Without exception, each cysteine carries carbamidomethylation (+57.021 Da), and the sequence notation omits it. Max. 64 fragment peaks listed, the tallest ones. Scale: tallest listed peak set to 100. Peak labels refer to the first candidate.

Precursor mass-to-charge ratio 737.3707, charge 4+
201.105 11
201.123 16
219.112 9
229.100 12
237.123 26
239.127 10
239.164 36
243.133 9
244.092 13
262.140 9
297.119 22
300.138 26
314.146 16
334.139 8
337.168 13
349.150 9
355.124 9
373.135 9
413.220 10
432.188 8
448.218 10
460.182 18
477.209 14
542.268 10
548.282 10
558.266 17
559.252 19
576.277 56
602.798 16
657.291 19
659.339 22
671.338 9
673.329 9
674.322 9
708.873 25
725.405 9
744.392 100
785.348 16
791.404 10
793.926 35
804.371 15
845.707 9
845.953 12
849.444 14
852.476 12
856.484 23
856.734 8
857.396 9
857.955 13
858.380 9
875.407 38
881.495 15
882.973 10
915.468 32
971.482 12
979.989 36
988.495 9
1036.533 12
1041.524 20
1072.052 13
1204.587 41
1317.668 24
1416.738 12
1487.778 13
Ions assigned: 262.140 (y2); 725.405 (y6); 881.495 (y8); 1041.524 (y9); 1204.587 (y10); 602.798 (y10(2+)); 1317.668 (y11); 659.339 (y11(2+)); 1416.738 (y12); 708.873 (y12(2+)); 1487.778 (y13); 744.392 (y13(2+)); 793.926 (y14(2+)); 857.955 (y15(2+)); 915.468 (y16(2+)); 979.989 (y17(2+)); 1036.533 (y18(2+)); 1072.052 (y19(2+)); 314.146 (b3); 477.209 (b4); 576.277 (b5); 673.329 (b6); 804.371 (b7); 875.407 (b8); 988.495 (b9); 849.444 (y15-17(2+)); 297.119 (b3-17); 460.182 (b4-17); 558.266 (b5-18); 559.252 (b5-17); 857.396 (b8-18); 858.380 (b8-17); 548.282 (a5); 201.105 (PM-28 internal); 229.100 (PM internal); 243.133 (IE internal); 244.092 (DQ internal); 300.138 (PMA internal); 349.150 (GQY internal); 355.124 (EDQ-18 internal); 373.135 (EDQ internal); 413.220 (PMAI internal); 448.218 (GQYV internal); 542.268 (PMAIE internal); 657.291 (PMAIED internal)
Top hit: QGQYVPMAIEDQVAVIYCGVRGHLDK (firm)
Modifications: only the fixed ones; Molecular formula: C129H204N36O39S2; Theoretical neutral mass: 2945.4528 Da; Precursor mass error: +0.3 ppm; Bond coverage: 18 of 25; Observed mass: 2945.454 Da; Stretches of unproven order: Q1-Q3, G19-V20, R21-L24, D25-K26

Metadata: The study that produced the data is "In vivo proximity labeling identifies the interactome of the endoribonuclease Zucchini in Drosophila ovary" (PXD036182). The sample was obtained from Drosophila melanogaster. Recorded for this sample: material: ovary; extract: streptavidin-enriched biotinylated peptides. The enzyme used for digestion was trypsin. Tandem mass spectra were obtained on Orbitrap Eclipse by means of HCD fragmentation.